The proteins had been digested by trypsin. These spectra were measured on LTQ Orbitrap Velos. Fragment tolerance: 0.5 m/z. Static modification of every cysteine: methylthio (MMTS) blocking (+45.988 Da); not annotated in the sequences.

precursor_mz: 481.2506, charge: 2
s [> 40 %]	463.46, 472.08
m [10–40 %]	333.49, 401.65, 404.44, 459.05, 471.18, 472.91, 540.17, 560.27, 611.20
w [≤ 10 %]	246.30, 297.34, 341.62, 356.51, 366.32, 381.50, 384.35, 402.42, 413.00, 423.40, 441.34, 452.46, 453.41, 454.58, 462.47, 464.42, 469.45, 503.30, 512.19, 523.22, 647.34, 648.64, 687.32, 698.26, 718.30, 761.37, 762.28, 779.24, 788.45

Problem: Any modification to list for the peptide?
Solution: No modification to report.

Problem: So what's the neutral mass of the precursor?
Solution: The value is 960.487 Da, the product of (m/z − 1.00728) and 2.

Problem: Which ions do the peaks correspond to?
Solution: 472.08 prec-H2O 2+; 404.44 y4; 560.27 y6; 540.17 b6-H2O; 611.20 b7-H2O; 459.05 b5; 647.34 y7; 384.35 b4-H2O; 761.37 y8; 762.28 y8 isotope; 503.30 y5; 246.30 y2; 698.26 b8-H2O

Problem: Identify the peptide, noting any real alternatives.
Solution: EANSGVASVK (99%)

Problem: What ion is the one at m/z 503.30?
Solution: m/z 503.30 = y5; the last 5 residues (VASVK), charge 1+.